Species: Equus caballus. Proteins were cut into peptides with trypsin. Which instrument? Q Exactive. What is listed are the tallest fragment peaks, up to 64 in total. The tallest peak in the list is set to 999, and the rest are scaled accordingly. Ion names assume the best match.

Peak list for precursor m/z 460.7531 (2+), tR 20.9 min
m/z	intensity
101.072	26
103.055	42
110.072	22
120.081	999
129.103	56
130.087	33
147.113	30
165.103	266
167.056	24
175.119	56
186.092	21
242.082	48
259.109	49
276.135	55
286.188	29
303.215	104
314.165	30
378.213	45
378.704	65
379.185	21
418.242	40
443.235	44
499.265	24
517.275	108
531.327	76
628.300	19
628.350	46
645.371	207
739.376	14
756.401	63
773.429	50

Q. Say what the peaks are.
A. imm. Q at 101.072 | imm. F at 120.081 | y1-H2O at 129.103 | y1-NH3 at 130.087 | y1 at 147.113 | b2-NH3 at 259.109 | b2 at 276.135 | y2-NH3 at 286.188 | y2 at 303.215 | y6-H2O^2 at 378.213 | y6-NH3^2 at 378.704 | b6-NH3^2 at 379.185 | y3 at 418.242 | NLDR internal at 499.265 | y4 at 531.327 | y5 at 645.371 | y6-NH3 at 756.401 | y6 at 773.429

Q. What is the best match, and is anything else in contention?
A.
  FQNLDRK	high

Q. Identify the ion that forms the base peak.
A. mz=120.081; ion=imm. F; description=the immonium ion of phenylalanine

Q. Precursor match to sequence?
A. With a calculated m/z of 460.7511, the error comes to +4.4 ppm.

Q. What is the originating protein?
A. Actin related protein 2/3 complex subunit 1B (ARPC1B, A0A5F5PRS7), residues 302 to 308.

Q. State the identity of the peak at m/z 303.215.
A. m/z 303.215 represents y2, namely the last 2 residues (RK), charge 1+.